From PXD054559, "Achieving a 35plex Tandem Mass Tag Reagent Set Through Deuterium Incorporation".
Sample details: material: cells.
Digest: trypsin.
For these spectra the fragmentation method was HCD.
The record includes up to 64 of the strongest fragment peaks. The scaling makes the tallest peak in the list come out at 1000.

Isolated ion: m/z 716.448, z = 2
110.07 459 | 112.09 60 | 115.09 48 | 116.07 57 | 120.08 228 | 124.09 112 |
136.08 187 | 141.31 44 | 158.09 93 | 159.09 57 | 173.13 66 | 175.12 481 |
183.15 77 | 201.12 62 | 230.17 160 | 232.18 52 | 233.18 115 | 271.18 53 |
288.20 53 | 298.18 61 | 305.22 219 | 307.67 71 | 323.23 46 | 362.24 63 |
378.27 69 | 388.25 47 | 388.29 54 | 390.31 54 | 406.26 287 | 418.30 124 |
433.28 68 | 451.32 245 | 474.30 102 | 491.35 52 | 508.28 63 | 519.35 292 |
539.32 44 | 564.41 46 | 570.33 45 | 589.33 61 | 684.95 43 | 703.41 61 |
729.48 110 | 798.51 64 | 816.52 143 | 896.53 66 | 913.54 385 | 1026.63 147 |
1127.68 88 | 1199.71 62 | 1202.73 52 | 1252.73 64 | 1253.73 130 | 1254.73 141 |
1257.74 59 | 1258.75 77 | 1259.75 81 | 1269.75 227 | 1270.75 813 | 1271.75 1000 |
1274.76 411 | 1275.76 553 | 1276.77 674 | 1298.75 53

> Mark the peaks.
112.09 -> imm(R-NH3) | 158.09 -> y_1-NH3 | 175.12 -> y_1 | 271.18 -> y_2-NH3 | 288.20 -> y_2 | 298.18 -> internal-PIS | 305.22 -> intact tag | 378.27 -> a_1 | 406.26 -> b_1 | 491.35 -> a_2 | 519.35 -> b_2 | 539.32 -> internal-PISLQ | 703.41 -> y_6 | 729.48 -> b_4 | 798.51 -> b_5-H2O | 816.52 -> b_5 | 896.53 -> y_8-NH3 | 913.54 -> y_8 | 1026.63 -> y_9

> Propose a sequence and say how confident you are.
#1 [TMTpro]-TLPISLQSIR (confidence 0.99)

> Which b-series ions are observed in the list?
b1, b2, b4 and b5.

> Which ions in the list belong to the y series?
y1, y2, y6, y8 and y9.